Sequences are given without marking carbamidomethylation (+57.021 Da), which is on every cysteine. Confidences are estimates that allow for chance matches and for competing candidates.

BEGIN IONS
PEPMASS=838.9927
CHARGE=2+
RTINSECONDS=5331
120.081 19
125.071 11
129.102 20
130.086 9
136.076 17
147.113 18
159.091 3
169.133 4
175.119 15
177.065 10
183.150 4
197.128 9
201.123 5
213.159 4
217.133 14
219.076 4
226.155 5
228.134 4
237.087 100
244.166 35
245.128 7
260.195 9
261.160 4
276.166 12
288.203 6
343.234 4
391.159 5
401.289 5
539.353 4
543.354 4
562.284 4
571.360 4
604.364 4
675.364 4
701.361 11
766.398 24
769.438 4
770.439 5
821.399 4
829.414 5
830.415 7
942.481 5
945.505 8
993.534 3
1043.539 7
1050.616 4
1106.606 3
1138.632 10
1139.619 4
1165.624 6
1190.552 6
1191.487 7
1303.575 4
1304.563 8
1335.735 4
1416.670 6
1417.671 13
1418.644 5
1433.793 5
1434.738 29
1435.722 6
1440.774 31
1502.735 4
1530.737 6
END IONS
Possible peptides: unassigned

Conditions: This sample is of Mus musculus origin. Conditions of this sample: strain: C57BL/6; material: jejunum enterocytes. Proteins were cut into peptides with trypsin. Ions fragmented via HCD.